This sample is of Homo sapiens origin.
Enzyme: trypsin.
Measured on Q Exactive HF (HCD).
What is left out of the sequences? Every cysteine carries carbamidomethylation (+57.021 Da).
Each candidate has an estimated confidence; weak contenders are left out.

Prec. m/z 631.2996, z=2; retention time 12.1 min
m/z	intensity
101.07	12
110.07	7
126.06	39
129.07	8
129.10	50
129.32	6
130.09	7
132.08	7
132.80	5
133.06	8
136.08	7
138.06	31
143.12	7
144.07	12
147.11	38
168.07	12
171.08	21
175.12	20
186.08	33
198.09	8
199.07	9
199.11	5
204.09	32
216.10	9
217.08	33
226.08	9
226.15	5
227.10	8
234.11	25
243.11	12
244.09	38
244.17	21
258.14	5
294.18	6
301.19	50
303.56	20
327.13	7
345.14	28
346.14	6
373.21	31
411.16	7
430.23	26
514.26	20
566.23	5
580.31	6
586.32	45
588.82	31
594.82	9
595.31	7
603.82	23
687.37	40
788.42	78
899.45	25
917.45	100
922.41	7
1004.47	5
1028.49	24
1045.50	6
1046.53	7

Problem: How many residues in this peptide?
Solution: The peptide is 12 residues long.

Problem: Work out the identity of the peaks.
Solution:
| m/z | ion |
|---|---|
| 101.07 | Q immonium |
| 129.10 | y1-18 |
| 130.09 | y1-17 |
| 147.11 | y1 |
| 199.07 | b2-18 |
| 216.10 | DQ-28 internal |
| 217.08 | b2 |
| 226.15 | y2-18 |
| 244.09 | DQ internal |
| 244.17 | y2 |
| 258.14 | TGV internal |
| 301.19 | y3 |
| 327.13 | b3-18 |
| 345.14 | b3 |
| 430.23 | y4 |
| 514.26 | y10-18(2+) |
| 586.32 | y6 |
| 687.37 | y7 |
| 788.42 | y8 |
| 899.45 | y9-18 |
| 917.45 | y9 |
| 1028.49 | y10-17 |
| 1045.50 | y10 |

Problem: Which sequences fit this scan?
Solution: TDQETTGVEGPK
Conf.: 99%

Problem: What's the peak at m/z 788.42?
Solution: For m/z 788.42, the assignment is y8: the last 8 residues (TTGVEGPK), charge 1+.

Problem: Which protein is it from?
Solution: Collagen alpha-1(I) chain (COL1A1, P02452), residues 103 to 114.